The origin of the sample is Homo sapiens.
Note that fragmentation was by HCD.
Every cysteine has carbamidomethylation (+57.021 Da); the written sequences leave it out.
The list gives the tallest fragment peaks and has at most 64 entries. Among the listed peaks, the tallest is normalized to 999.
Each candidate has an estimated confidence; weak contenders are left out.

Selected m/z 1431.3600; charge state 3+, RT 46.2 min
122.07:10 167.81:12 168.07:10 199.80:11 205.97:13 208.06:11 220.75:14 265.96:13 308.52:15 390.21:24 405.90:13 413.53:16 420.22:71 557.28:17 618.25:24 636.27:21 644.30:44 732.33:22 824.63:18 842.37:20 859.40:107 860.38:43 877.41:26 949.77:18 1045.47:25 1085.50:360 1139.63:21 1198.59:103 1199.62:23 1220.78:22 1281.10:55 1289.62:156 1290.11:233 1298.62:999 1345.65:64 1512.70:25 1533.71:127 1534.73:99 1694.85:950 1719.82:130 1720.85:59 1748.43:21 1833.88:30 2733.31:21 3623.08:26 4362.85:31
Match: LEMGGLAPTQTLEPTREYQN[+0.9840]TQLSVSTFLPEQSSHGTSR
Certainty: outside chance
Other candidates: LEMGGLAPTQTLEPTREYQ[+0.9840]NTQLSVSTFLPEQSSHGTSR (outside chance); LEMGGLAPTQ[+0.9840]TLEPTREYQNTQLSVSTFLPEQSSHGTSR (outside chance); LEMGGLAPTQTLEPTREYQNTQ[+0.9840]LSVSTFLPEQSSHGTSR (outside chance)
Positional isomers that this scan does not fully resolve.
Annotation, taking the likeliest candidate:
mz,ion
420.22,y4
557.28,y5
644.30,y6
842.37,y8-17
859.40,y8
1085.50,y10
1198.59,y11
1290.11,y23-18^2
1345.65,y12
1533.71,y14
1719.82,y16